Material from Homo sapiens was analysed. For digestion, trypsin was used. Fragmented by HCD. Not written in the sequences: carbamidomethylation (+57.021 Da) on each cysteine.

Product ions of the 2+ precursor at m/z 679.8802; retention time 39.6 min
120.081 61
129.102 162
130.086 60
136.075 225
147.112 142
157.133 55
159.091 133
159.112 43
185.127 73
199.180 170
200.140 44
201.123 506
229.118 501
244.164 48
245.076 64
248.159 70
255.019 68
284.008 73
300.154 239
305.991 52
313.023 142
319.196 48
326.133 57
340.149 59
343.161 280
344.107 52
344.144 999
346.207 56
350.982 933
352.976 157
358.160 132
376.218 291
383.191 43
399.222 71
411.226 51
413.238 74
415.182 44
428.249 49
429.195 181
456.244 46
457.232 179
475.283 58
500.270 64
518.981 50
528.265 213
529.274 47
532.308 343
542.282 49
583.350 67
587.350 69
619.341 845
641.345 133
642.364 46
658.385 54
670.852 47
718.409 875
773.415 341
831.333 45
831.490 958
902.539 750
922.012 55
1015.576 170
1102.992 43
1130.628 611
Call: VEDLALVSGVGATK, probability 0.99
Mods: none
Elemental formula: C59H103N15O21
Error: +0.4 ppm
Share of listed intensity explained: 69%
Cleavages seen: 12 of 13
Measured neutral mass: 1357.746 Da
Residues the ladder does not order: V1-E2
Interpreted peaks: y1-H2O = 129.102, y1-NH3 = 130.086, y1 = 147.112, int. LA-CO = 157.133, int. LA = 185.127, a2 = 201.123, b2 = 229.118, int. ED = 245.076, y2 = 248.159, int. DLA = 300.154, y3 = 319.196, b3-H2O = 326.133, int. EDL-H2O = 340.149, b3 = 344.144, int. EDL = 358.160, y4 = 376.218, int. DLAL = 413.238, int. EDLA = 429.195, b4 = 457.232, y5 = 475.283, a5 = 500.270, b5 = 528.265, y6 = 532.308, y7 = 619.341, b6 = 641.345, y8 = 718.409, y9 = 831.490, y10 = 902.539, y12 = 1130.628